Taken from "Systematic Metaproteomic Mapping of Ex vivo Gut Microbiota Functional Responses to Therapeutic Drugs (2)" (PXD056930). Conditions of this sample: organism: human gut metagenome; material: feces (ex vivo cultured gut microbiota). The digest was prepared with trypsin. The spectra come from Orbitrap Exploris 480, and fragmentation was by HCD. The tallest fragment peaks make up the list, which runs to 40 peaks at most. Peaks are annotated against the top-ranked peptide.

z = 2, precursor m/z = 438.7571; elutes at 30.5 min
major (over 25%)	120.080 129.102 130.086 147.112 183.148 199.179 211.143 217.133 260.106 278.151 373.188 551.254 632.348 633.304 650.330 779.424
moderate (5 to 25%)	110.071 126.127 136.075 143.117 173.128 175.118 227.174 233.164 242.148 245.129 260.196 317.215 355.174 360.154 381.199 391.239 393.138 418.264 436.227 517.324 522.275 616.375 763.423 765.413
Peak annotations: a2+ at 199.18; y1+ at 147.11; y1-H2O+ at 129.10; internal-IQM at 373.19; y2+ at 278.15; y5+ at 650.33; y1-NH3+ at 130.09; y5-NH3+ at 633.30; y6+ at 763.42; y4+ at 522.28; y3+ at 391.24; b2+ at 227.17
Interpretation: LIQMIMK
Confidence: confident, 99%
PTMs: none
Molecular formula: C39H73N9O9S2
Theoretical neutral mass: 875.4973 Da
Error: +2.7 ppm
Intensity explained: 43%
Neutral mass: 875.500 Da